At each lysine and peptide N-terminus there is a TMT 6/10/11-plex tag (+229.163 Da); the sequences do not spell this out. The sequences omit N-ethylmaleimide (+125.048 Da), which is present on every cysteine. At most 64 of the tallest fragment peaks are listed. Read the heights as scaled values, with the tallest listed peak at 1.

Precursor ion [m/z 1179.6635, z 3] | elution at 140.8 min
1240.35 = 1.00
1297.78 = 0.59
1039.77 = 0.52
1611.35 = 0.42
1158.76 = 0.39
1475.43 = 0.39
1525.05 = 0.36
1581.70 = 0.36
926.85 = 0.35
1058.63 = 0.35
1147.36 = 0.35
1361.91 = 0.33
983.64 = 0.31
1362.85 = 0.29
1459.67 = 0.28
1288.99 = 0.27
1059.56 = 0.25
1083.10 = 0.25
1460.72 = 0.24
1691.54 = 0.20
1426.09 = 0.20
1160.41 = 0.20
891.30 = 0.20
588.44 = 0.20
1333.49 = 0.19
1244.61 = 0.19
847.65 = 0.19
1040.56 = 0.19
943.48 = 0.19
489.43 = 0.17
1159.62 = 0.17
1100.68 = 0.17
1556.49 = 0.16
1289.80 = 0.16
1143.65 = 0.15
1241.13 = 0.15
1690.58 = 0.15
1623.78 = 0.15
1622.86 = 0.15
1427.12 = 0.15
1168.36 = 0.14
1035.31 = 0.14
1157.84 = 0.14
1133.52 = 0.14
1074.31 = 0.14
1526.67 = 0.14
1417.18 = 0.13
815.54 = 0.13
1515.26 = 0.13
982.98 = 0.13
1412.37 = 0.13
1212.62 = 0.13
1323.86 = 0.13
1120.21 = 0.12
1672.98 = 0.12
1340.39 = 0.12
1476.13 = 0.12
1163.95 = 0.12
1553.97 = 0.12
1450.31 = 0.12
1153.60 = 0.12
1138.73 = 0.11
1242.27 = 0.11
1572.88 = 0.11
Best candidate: SPASIEELRPLEAASAILSQADNEQVVLK
Confidence: 0.99
PTMs: only the fixed ones; Monoisotopic mass: 3535.9503 Da; Backbone bonds with an ion: 17 of 28; Protein match: Guanine nucleotide-binding protein-like 3 (Gnl3, Q8CI11); Residues: 319-347; Precursor neutral mass: 3535.969 Da; Order not shown by the fragments: P2-E7, L8-R9, P10-A13, A21-D22, N23-E24
Ion assignments: y2 489.43, y3 588.44, y5 815.54, y7 1058.63, y9 1244.61, y11 1459.67, y12 1572.88, y22²⁺ 1297.78, y28²⁺ 1611.35, b7 943.48, b9 1212.62, b13 1622.86, b14²⁺ 847.65, b15²⁺ 891.30, b16²⁺ 926.85, b17²⁺ 982.98, b18²⁺ 1039.77, b19²⁺ 1083.10, b20²⁺ 1147.36, b22²⁺ 1240.35, b24²⁺ 1361.91, b25²⁺ 1426.09, b26²⁺ 1475.43, b27²⁺ 1525.05, b28²⁺ 1581.70, b19-H2O²⁺ or y28³⁺ 1074.31, y7 13C 1059.56, y11 13C 1460.72, b13 13C 1623.78

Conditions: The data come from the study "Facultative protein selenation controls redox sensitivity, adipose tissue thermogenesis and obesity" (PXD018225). The sample was obtained from Mus musculus. Proteins were proteolysed with trypsin. Setup: LTQ Orbitrap Velos, CID. Fragments were measured at unit resolution, so match them within 0.5 m/z.